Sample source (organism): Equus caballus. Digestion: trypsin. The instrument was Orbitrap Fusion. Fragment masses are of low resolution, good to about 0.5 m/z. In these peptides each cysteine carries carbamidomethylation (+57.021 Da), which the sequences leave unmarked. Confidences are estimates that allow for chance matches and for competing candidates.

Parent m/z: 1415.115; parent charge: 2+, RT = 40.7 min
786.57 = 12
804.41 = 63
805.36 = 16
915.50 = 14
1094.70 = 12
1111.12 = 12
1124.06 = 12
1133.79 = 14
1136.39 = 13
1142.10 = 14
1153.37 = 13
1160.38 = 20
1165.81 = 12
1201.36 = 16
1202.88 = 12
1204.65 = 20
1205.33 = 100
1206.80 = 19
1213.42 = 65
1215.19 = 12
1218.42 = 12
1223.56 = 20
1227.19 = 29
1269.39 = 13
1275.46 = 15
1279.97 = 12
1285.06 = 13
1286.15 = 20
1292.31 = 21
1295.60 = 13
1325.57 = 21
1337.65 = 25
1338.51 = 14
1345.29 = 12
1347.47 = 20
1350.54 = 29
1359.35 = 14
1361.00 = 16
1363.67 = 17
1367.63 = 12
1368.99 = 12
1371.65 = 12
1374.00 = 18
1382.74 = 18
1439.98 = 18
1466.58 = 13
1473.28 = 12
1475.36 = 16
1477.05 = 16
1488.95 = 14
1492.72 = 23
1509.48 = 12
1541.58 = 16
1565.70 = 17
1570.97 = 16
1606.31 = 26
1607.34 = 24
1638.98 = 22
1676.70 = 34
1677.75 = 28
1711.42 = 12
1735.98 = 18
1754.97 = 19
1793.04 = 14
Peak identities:
804.41: y_8+
1223.56: y_12+
1337.65: y_13+
1466.58: y_14+
1676.70: y_16+
1153.37: b_10+
1363.67: b_12+
1492.72: b_13+
915.50: y_9-NH3+ or y_18-H2O++
1136.39: b_10-NH3+ or y_11+
805.36: y_8+ isotope
1338.51: y_13+ isotope
1677.75: y_16+ isotope
Possible sequences: {"NM(+15.99)NCIEM(+15.99)GGNPLENSGFQPGAFDGLK": 0.90}
Calculated monoisotopic mass: 2828.2204 Da; Backbone bonds with an ion: 5 of 25; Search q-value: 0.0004; Protein: Biglycan (BGN, O46403); Taxon: Equus caballus; Measured neutral mass: 2828.215 Da